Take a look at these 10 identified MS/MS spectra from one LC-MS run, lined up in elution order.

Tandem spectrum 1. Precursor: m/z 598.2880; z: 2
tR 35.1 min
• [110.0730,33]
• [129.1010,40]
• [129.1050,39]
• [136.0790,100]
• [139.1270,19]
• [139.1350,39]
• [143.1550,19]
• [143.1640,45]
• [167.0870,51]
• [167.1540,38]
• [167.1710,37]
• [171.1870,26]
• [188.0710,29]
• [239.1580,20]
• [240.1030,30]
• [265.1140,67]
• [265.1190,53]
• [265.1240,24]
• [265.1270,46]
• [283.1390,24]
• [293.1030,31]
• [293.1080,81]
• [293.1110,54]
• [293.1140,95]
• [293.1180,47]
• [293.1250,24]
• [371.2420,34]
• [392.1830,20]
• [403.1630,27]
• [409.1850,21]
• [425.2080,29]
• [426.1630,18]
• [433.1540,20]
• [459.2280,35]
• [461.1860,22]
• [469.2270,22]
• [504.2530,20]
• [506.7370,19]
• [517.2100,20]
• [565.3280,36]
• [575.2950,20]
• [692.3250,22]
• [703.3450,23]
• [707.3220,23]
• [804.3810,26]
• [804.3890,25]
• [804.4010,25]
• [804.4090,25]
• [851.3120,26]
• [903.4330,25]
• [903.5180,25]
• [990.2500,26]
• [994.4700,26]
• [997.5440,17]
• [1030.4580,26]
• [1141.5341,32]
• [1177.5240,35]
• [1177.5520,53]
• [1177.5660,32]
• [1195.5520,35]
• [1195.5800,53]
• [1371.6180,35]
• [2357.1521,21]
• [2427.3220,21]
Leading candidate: YEVTQANGKW [probable]
Chemical formula: C54H78N14O17 | Explained intensity: 14% | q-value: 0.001 | Order not shown by the fragments: Y1-E2, T4-Q5, N7-W10
Peak annotations: a2 = 265.1190, b2 = 293.1140, b3 = 392.1830, y4 = 504.2530, y5 = 575.2950, b6 = 692.3250, y7 = 804.4010, p = 1195.5800

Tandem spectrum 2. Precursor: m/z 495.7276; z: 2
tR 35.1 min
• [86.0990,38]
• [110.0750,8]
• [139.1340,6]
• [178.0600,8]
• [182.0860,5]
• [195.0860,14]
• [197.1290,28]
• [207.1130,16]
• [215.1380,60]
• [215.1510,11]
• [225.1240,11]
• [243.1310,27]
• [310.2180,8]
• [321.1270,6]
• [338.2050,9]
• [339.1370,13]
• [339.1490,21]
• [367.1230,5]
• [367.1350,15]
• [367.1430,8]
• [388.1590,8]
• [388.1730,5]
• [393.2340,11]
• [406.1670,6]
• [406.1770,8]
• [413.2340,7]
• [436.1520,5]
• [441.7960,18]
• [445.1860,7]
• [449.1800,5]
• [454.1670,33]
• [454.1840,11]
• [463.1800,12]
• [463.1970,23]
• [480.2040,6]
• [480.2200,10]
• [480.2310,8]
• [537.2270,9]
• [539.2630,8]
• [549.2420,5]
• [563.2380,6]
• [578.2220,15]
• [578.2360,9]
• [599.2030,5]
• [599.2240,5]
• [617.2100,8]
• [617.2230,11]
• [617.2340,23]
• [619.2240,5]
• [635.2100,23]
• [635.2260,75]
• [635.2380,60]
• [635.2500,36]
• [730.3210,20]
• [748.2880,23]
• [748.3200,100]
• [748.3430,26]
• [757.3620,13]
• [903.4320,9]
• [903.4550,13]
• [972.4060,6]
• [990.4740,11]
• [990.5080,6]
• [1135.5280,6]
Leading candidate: ELLGDGHSY [confident]
Chemical formula: C43H63N11O16 | Explained intensity: 43% | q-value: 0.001 | Order not shown by the fragments: E1-L2, H7-Y9
Peak annotations: imm(L/I) = 86.0990, internal GH = 195.0860, a2 = 215.1380, b2-H2O = 225.1240, b2 = 243.1310, b3-H2O = 338.2050, internal GDGH = 367.1350, y3-H2O = 388.1590, y3 = 406.1770, b4 = 413.2340, y4-H2O = 445.1860, y4 = 463.1970, y5 = 578.2220, y6-H2O = 617.2340, y6 = 635.2380, y7-H2O = 730.3210, y7 = 748.3200

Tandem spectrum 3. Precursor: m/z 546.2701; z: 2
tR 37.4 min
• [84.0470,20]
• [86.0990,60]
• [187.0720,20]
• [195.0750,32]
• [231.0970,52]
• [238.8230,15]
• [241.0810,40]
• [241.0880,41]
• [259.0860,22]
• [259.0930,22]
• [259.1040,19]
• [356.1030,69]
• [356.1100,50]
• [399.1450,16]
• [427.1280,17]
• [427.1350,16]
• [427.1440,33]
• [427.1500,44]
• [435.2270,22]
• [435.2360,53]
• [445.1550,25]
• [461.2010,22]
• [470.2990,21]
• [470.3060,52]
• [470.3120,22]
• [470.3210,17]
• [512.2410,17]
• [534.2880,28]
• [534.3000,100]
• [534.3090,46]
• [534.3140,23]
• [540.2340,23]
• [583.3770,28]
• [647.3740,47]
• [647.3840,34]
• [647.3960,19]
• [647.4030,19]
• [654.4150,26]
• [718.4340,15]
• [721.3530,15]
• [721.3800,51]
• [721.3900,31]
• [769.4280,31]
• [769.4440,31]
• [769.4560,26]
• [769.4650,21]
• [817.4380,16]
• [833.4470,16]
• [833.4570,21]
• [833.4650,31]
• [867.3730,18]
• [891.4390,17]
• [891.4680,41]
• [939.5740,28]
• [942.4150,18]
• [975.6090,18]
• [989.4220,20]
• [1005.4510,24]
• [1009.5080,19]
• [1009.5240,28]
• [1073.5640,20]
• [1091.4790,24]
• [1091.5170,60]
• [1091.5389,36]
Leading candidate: EEDAIVRM(+15.99)I [confident]
Chemical formula: C45H78N12O17S | Explained intensity: 29% | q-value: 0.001 | Order not shown by the fragments: R7-I9
Peak annotations: imm(L/I) = 86.0990, a2 = 231.0970, b2-H2O = 241.0810, b2 = 259.0930, b3-H2O = 356.1100, b4-H2O = 427.1440, y3 = 435.2360, b4 = 445.1550, y4-CH4SO = 470.3120, y4 = 534.3090, b5-H2O = 540.2340, y5 = 647.3960, y6 = 718.4340, y7-CH4SO = 769.4560, y7 = 833.4570, p = 1091.5389

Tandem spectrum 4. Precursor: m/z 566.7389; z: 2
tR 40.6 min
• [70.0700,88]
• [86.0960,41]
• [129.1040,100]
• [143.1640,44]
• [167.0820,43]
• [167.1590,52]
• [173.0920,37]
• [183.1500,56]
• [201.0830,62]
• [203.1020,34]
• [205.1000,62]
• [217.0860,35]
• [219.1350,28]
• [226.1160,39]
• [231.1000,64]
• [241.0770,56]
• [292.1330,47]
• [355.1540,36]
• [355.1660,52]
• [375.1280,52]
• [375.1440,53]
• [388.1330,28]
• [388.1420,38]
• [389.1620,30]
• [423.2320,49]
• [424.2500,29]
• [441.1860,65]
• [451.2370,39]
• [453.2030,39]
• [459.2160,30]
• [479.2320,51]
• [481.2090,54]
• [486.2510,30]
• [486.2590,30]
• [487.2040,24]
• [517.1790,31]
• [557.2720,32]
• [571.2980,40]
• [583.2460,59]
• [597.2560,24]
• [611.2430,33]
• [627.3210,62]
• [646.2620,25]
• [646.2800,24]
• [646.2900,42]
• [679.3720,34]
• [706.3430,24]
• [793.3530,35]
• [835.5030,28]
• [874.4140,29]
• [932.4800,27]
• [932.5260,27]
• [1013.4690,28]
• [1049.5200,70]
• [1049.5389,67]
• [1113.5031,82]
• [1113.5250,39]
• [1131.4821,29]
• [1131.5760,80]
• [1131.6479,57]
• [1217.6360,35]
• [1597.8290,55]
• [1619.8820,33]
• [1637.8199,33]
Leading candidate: EEEVPQESW [probable]
Chemical formula: C49H69N11O20 | Explained intensity: 9% | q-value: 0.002 | Order not shown by the fragments: P5-E7
Peak annotations: y1 = 205.1000, a2 = 231.1000, y2 = 292.1330, b3 = 388.1330, b4 = 487.2040, y5 = 646.2800

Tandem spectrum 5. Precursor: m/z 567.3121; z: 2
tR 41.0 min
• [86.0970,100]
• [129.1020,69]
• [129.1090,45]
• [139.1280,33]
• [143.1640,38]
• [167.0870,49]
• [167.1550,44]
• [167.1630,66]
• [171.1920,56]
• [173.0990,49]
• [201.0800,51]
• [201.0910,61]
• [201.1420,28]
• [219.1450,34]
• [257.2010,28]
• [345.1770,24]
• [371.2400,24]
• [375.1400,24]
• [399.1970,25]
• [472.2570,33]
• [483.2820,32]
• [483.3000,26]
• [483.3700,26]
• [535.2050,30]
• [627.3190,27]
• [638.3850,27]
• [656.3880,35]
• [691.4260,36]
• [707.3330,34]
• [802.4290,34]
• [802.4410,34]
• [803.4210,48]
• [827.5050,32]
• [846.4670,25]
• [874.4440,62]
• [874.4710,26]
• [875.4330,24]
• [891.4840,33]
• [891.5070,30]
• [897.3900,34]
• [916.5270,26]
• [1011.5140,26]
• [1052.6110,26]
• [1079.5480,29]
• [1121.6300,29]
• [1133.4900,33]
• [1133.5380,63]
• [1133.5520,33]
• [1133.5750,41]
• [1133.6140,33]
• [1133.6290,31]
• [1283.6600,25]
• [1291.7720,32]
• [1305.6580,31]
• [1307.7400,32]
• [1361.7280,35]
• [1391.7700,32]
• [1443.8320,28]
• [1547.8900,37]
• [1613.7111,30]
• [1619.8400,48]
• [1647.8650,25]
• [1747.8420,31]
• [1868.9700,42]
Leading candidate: AEIKLTM(+15.99)AQL [probable]
Chemical formula: C49H88N12O16S | Explained intensity: 17% | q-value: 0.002 | Order not shown by the fragments: A1-E2, I3-T6, Q9-L10
Peak annotations: imm(L/I) = 86.0970, b2 = 201.0910, b6-H2O = 638.3850, b6 = 656.3880, y7-H2O = 802.4410, b7 = 803.4210, b8 = 874.4710, y8-NH3 = 916.5270, p = 1133.6290

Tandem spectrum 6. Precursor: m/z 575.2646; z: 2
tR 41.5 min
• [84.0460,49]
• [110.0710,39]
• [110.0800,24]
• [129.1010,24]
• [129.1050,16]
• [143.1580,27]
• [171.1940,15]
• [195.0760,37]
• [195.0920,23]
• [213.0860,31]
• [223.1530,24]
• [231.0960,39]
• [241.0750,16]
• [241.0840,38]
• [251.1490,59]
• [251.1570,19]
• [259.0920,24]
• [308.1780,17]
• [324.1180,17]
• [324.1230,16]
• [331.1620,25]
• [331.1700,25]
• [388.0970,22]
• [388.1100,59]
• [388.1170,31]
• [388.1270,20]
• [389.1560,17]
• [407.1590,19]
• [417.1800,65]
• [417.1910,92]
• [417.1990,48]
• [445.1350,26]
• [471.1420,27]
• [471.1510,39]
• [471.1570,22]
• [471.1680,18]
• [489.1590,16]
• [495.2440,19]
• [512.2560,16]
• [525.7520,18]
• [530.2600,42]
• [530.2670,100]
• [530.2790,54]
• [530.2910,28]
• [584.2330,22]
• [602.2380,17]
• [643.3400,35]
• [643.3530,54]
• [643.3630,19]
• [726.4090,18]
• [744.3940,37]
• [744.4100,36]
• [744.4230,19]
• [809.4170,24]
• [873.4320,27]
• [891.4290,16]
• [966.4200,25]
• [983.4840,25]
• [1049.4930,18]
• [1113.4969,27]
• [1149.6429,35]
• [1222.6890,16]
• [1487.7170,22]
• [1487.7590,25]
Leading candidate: EEM(+15.99)TILHGGF [confident]
Chemical formula: C50H76N12O17S | Explained intensity: 29% | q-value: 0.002 | Order not shown by the fragments: H7-F10
Peak annotations: imm(H) = 110.0710, a2 = 231.0960, b2-H2O = 241.0840, b2 = 259.0920, b3-H2O = 388.1170, y4 = 417.1910, b4-H2O = 489.1590, y5 = 530.2670, b5-H2O = 602.2380, y6 = 643.3530, y7 = 744.4100, y8-H2O = 873.4320, y8 = 891.4290, b9-H2O = 966.4200

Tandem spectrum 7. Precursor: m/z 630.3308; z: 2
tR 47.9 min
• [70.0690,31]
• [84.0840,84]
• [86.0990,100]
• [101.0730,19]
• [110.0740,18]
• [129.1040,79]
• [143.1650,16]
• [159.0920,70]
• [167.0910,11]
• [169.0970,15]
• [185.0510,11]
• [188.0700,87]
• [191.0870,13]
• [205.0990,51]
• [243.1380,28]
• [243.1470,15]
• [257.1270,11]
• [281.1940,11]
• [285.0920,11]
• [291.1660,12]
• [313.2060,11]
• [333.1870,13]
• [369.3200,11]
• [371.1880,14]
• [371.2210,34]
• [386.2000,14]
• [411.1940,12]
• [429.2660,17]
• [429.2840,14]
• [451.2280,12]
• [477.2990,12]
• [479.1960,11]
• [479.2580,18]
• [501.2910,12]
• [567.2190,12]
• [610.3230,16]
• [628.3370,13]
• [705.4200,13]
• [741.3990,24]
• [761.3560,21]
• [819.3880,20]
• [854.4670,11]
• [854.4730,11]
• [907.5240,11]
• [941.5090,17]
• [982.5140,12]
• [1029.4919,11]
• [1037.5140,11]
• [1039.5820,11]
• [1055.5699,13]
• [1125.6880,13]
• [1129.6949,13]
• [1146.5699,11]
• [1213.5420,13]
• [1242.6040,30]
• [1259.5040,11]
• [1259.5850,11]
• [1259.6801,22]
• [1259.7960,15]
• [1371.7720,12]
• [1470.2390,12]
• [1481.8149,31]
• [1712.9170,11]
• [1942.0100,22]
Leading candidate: LEQKELLSNW [probable]
Chemical formula: C57H90N14O18 | Explained intensity: 23% | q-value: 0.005 | Order not shown by the fragments: K4-E5, L6-N9
Peak annotations: imm(L/I) = 86.0990, imm(W) = 159.0920, y1 = 205.0990, b2 = 243.1380, b3 = 371.1880, b5-H2O = 610.3230, b5 = 628.3370, b9 = 1055.5699, y9 = 1146.5699

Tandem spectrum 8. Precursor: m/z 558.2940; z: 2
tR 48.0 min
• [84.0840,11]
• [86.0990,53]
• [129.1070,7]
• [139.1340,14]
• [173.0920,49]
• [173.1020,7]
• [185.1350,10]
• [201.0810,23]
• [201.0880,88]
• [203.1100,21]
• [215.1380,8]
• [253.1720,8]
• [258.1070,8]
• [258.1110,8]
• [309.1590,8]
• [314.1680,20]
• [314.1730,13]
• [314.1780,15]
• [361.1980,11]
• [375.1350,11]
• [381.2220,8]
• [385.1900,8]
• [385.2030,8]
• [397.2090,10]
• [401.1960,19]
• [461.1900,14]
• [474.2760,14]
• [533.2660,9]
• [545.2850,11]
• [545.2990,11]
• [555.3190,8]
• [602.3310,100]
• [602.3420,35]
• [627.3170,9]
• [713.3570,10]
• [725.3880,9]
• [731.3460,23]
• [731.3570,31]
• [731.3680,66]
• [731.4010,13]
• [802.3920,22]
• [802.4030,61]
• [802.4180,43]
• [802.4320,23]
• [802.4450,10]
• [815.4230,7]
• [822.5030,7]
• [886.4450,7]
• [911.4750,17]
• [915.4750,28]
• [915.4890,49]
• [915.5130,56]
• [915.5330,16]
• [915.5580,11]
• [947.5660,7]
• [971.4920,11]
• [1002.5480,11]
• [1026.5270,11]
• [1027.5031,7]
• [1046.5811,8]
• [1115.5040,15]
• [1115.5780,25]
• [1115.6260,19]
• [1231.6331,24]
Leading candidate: AELAEGALRW [confident]
Chemical formula: C50H78N14O15 | Explained intensity: 32% | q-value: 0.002 | Order not shown by the fragments: A1-E2, G6-A7, R9-W10
Peak annotations: imm(L/I) = 86.0990, a2 = 173.0920, b2 = 201.0880, internal AEG = 258.1070, b3 = 314.1730, y2 = 361.1980, b4 = 385.2030, y3 = 474.2760, y5 = 602.3420, y7 = 802.4180, y8 = 915.5130, y9-H2O = 1026.5270, y9-NH3 = 1027.5031, p = 1115.5780

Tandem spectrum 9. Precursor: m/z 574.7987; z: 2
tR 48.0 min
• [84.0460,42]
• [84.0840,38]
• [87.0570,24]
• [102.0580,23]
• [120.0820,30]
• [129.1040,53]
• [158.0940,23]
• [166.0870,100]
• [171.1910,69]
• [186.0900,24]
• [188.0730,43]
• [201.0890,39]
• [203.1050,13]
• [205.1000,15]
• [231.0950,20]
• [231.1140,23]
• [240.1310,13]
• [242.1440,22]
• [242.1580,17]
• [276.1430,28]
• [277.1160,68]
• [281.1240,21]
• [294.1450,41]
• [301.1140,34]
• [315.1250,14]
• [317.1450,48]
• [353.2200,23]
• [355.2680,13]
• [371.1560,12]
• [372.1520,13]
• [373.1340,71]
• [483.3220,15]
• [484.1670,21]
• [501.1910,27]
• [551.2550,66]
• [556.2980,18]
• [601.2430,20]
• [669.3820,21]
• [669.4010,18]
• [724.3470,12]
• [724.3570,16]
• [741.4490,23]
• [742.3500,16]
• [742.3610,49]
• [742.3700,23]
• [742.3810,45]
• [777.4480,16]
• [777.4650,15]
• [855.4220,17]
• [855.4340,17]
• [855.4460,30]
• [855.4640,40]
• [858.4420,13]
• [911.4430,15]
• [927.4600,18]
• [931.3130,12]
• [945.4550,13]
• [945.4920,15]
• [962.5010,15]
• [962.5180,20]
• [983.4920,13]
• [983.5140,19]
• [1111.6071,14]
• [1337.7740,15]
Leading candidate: GENAEKLLQF [confident]
Chemical formula: C51H81N13O17 | Explained intensity: 29% | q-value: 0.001 | Order not shown by the fragments: G1-E2, K6-L7
Peak annotations: imm(F) = 120.0820, y1 = 166.0870, y2-NH3 = 277.1160, y2 = 294.1450, b3 = 301.1140, internal KLL = 355.2680, b4 = 372.1520, b5-NH3 = 484.1670, b5 = 501.1910, b7-H2O = 724.3570, b7 = 742.3700, y6 = 777.4480, b8 = 855.4640, y8-NH3 = 945.4920, y8 = 962.5180, b9 = 983.5140

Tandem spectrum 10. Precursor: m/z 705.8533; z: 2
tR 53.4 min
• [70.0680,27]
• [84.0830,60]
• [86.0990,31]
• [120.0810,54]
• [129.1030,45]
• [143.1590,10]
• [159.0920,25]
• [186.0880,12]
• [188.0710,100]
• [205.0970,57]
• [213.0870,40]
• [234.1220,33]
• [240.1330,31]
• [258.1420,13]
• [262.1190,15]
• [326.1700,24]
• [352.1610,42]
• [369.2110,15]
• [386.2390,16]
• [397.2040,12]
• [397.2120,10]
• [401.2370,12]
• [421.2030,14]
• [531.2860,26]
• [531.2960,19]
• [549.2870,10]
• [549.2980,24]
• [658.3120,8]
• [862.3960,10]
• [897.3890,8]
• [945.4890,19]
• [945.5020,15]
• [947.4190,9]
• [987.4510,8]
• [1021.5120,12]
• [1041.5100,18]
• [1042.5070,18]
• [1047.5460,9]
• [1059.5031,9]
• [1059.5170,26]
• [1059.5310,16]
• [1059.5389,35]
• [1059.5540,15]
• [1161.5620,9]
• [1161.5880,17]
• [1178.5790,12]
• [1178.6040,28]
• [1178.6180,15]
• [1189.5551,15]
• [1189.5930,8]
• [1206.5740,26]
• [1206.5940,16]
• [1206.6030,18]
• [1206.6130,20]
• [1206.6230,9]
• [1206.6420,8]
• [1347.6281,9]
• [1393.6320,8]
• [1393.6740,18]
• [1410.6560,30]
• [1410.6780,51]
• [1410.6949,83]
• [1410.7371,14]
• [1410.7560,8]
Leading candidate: KEKYPDLANFW [confident]
Chemical formula: C68H95N15O18 | Explained intensity: 40% | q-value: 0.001 | Order not shown by the fragments: K1-E2, P5-A8
Peak annotations: imm(P) = 70.0680, imm(L/I) = 86.0990, imm(F) = 120.0810, imm(W) = 159.0920, y1 = 205.0970, b2-H2O = 240.1330, b2 = 258.1420, internal PDL = 326.1700, y2 = 352.1610, b3-NH3 = 369.2110, b3 = 386.2390, internal PDLA = 397.2040, b4-H2O = 531.2960, b4 = 549.2980, y7 = 862.3960, b8 = 945.5020, b9-NH3 = 1042.5070, b9 = 1059.5540, a10 = 1178.6180, b10-NH3 = 1189.5930, b10 = 1206.6130, p = 1410.6949

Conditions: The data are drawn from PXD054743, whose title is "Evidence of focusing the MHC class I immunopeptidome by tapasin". Taxonomy: Homo sapiens. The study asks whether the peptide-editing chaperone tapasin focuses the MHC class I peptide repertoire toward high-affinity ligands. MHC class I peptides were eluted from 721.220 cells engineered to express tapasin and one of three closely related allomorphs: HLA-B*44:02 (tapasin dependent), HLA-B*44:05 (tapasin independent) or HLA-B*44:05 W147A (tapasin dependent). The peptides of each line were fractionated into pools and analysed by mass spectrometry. Conditions of this sample: strain: LCL 721.220; material: B-lymphoblast cell line; genotype: HLA-B*44:02 with tapasin; extract: MHC class I immunoaffinity purified peptides, acid eluted; fraction: 3. Take into account that no protease digestion was applied to these peptides. The peptides were measured on TripleTOF 5600.